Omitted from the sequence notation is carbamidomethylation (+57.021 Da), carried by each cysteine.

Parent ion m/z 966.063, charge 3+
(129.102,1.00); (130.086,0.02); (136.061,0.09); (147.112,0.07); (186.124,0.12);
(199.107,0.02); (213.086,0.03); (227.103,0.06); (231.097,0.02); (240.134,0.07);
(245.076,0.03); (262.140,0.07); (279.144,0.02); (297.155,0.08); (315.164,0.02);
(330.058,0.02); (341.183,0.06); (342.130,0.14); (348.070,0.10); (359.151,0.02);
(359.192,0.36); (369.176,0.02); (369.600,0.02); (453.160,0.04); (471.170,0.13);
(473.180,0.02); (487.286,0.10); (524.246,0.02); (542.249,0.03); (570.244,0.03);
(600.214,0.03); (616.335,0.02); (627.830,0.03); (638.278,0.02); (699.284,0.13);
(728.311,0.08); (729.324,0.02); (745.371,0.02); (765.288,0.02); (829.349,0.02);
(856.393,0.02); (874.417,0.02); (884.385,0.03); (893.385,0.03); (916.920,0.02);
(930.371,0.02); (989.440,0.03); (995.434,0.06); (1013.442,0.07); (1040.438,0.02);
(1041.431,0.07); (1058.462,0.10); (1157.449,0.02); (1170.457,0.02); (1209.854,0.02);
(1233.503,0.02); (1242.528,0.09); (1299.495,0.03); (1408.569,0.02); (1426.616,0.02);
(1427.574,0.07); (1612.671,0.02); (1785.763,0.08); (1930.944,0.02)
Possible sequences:
#1 EGKPEDEVEPEDEEKS[Phospho]DEEEKPDK (very strong, 99%)
Modified residues: phosphorylation on S16
Molecular formula: C115H179N28O57P
Theoretical neutral mass: 2895.1706 Da
Intensity explained: 72%
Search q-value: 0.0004
Order taken from the database: E1-K3, P4-V8, P10-E14, K15-S16
Identified fragments: y1 = 147.112, y2 = 262.140, y3 = 359.192, y4 = 487.286, y5 = 616.335, y6 = 745.371, y7 = 874.417, y8 = 989.440, b3 = 315.164, b8 = 884.385, b9 = 1013.442, b14 = 1612.671, y1-H2O = 129.102, y1-NH3 = 130.086, y3-H2O = 341.183, y7-H2O = 856.393, y9-H3PO4 = 1058.462, y15-H3PO4 = 1785.763, y15-H3PO4(2+) = 893.385, y21-H3PO4(2+) = 1242.528, b3-H2O = 297.155, b6-H2O = 638.278, b9-H2O = 995.434, int PED = 342.130, int PEDE = 471.170, int PEDEV = 570.244, int PEDEE = 600.214, int PEDEVE = 699.284, int PEDEEK = 728.311

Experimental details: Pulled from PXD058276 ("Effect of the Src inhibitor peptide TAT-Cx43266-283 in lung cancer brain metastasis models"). Sample from Mus musculus. Sample details: extract: phosphopeptides (titanium dioxide enrichment). The protease used was trypsin. Instrument: Q Exactive.